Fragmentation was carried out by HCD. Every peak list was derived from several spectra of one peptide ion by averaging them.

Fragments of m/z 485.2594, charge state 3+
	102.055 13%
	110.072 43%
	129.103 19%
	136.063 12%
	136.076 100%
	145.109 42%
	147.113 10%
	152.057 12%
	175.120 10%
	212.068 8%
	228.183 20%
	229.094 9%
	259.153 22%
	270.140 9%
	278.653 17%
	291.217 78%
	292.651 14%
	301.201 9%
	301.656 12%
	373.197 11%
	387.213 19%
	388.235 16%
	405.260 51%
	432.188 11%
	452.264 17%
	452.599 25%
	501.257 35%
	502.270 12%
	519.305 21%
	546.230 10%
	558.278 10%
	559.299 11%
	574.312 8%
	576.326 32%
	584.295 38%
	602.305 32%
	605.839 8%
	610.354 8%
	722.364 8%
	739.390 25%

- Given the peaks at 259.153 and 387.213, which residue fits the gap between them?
  Spacing 128.060 -> glutamine (Q), residue mass 128.059.

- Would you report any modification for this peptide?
  Yes, it bears an iTRAQ 4-plex tag on the N-terminus and an iTRAQ 4-plex tag on K10.

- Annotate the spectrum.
  y1+ at 291.217, y2+ at 405.260, y3+ at 519.305, y4+ at 576.326, y5+ at 739.390, b1+ at 259.153, b2+ at 387.213, b3+ at 501.257, b4+ at 602.305, y2-NH3+ at 388.235, y4-NH3+ at 559.299, y5-NH3+ at 722.364, b4-H2O+ at 584.295, a4+ at 574.312, internal NN at 229.094, Y immonium at 136.076, tag ion at 145.109

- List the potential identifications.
  (itraq4)-NQNTIYGNNK(itraq4)
Probability correct: 0.99

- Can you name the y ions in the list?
  y1, y2, y3, y4 and y5.